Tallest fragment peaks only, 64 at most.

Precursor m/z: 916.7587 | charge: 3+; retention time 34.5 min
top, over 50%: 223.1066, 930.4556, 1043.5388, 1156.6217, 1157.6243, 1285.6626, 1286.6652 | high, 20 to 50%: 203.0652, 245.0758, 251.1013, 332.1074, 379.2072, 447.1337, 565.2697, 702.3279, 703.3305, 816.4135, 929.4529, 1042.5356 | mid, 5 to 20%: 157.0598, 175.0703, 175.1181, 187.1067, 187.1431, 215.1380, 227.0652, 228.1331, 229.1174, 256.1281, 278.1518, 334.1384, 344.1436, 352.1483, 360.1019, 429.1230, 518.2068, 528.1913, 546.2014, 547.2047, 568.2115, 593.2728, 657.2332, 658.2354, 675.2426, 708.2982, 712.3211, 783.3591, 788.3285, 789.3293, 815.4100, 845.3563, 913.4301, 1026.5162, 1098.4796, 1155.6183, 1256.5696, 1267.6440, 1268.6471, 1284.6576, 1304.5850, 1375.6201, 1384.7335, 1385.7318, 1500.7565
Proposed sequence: SYTLDSK[Carbamidomethyl]STFSVAGTSTLHDWEMK
Match confidence: 0.35
Next best: none found
Precursor neutral mass: 2747.254 Da
Annotation:
223.1066	a2+
251.1013	b2+
845.3563	y6+
593.2728	y4+
1304.5850	y11+
1375.6201	y12+
352.1483	b3+
334.1384	b3-H2O+
278.1518	y2+
708.2982	y5+
1256.5696	b11-H2O+

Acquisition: Organism: Flavobacterium johnsoniae UW101. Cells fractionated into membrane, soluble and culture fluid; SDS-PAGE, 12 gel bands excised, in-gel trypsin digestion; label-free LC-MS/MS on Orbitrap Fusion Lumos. Protein cleavage by trypsin. Data were collected on Orbitrap Fusion Lumos.